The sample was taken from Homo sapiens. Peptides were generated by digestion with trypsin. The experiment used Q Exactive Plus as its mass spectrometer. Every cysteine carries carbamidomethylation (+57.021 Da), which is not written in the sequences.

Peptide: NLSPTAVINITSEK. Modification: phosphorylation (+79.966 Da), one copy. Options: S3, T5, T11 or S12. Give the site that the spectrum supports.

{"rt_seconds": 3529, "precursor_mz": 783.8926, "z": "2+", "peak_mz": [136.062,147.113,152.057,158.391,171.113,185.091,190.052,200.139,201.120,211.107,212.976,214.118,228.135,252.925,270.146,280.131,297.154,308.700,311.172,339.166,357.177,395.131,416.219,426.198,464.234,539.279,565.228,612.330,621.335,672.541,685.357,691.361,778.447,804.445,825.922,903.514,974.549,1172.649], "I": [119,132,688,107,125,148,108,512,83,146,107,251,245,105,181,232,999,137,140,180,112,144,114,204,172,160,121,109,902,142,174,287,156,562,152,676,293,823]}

It is S3, and not T5, that fits b3 at 395.131 and y11 at 1172.649. Modification at S3 explains y7 at 804.445, y8 at 903.514 and y11 at 1172.649; modification at T11 does not. S3 accounts for y7 at 804.445, y8 at 903.514 and y11 at 1172.649, which S12 cannot do. Assigned site S3: NLS(+79.97)PTAVINITSEK.

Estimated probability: 0.99
Identified fragments: y1 = 147.113, internal AV = 171.113, a2 = 200.139, b2-NH3 = 211.107, b2 = 228.135, internal PTA = 270.146, b3-H3PO4 = 297.154, b3 = 395.131, y4 = 464.234, y12-H3PO4 2+ = 621.335, y6 = 691.361, b8-H3PO4 = 778.447, y7 = 804.445, y8 = 903.514, y9 = 974.549, y11 = 1172.649